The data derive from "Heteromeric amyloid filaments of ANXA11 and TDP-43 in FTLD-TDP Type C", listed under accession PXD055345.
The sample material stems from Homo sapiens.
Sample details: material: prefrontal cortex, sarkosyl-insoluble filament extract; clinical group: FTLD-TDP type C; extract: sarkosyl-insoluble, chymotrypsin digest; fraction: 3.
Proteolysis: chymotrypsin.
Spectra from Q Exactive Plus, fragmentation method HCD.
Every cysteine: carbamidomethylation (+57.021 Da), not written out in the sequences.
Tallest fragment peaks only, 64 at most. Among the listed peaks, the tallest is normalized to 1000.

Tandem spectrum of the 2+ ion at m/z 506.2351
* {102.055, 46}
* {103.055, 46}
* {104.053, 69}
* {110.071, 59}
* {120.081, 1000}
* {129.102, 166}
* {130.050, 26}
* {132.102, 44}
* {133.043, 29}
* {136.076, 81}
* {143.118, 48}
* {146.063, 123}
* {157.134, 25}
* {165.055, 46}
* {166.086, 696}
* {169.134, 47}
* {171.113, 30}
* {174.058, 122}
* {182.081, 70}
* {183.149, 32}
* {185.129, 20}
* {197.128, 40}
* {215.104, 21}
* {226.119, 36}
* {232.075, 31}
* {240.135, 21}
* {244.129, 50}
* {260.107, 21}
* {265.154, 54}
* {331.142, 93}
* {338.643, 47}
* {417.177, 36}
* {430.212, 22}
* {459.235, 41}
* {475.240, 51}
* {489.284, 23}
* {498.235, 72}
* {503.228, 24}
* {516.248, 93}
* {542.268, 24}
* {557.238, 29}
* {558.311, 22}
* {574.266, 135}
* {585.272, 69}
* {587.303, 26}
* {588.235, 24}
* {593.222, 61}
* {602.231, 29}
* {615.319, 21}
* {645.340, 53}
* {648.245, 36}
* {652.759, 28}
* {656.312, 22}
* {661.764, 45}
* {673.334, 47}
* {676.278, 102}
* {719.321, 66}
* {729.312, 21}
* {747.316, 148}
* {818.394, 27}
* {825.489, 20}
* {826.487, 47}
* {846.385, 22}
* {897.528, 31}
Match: [Acetyl]-MDKVCAVF (firm, 99%)
Mods: acetylation on the N-terminus
Calculated monoisotopic mass: 1010.4565 Da
Error: -0.9 ppm
Explained intensity: 65%
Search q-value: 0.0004
Protein: 3-oxoacyl-[acyl-carrier-protein] reductase (CBR4, Q8N4T8)
Position in protein: 1-8
Protein's organism: Homo sapiens
Observed mass: 1010.456 Da
Annotated peaks: [(104.053, "M immonium"), (120.081, "F immonium"), (133.043, "C(cam) immonium"), (143.118, "internal-AV-CO"), (146.063, "a1"), (166.086, "y1"), (171.113, "internal-AV"), (174.058, "b1"), (232.075, "internal-CA"), (244.129, "internal-DK"), (260.107, "internal-VC"), (265.154, "y2"), (331.142, "internal-VCA"), (338.643, "b5++"), (417.177, "b3"), (430.212, "internal-VCAV"), (459.235, "internal-KVCA"), (498.235, "b4-H2O"), (503.228, "internal-DKVC"), (516.248, "b4"), (676.278, "b5"), (719.321, "a6"), (729.312, "b6-H2O"), (747.316, "b6"), (818.394, "a7"), (846.385, "b7")]